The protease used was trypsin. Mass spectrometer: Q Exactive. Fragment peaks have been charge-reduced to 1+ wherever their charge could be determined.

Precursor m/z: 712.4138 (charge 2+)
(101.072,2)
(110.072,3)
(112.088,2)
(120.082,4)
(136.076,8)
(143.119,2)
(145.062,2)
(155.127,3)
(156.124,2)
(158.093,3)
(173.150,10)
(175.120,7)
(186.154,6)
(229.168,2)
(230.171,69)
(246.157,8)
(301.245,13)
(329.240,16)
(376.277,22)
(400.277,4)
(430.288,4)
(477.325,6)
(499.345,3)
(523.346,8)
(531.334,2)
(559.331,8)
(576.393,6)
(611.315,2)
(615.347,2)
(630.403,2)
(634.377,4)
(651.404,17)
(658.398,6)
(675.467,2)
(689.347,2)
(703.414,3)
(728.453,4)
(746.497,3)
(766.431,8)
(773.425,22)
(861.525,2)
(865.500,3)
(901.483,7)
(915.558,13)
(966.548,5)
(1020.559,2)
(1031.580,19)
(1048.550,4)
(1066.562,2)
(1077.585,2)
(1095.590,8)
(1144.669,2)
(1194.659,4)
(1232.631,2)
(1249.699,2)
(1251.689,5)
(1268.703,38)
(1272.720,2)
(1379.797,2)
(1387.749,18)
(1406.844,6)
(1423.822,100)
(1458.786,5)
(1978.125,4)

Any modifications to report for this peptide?
Yes. The peptide carries the following: a TMT 6/10/11-plex tag on the N-terminus and a TMT 6/10/11-plex tag on K8.

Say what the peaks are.
376.277 (y1 +K[TMT6plex]); 523.346 (y2 +F); 651.404 (y3 +Q); 766.431 (y4 +D); 865.500 (y5 +V); 966.548 (y6 +T); 1095.590 (y7 +E); 329.240 (b1 +[TMT6plex]-V); 559.331 (b3 +ET); 658.398 (b4 +V); 773.425 (b5 +D); 901.483 (b6 +Q); 1048.550 (b7 +F); 634.377 (y3-NH3); 1077.585 (y7-H2O); 301.245 (a1); 430.288 (a2); 531.334 (a3); 630.403 (a4); 1020.559 (a7); 703.414 (precursor-H2O++); 1423.822 (precursor); 101.072 (imm Q); 120.082 (imm F); 230.171 (tag ion)

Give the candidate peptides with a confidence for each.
{"[TMT6plex]-VETVDQFK[TMT6plex]": 0.99}

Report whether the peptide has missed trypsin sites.
No missed sites.

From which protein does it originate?
Probable extra-cytoplasmic solute receptor (H16_A0563, Q0KE59), residues 310 to 317.

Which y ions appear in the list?
y1, y2, y3, y4, y5, y6 and y7.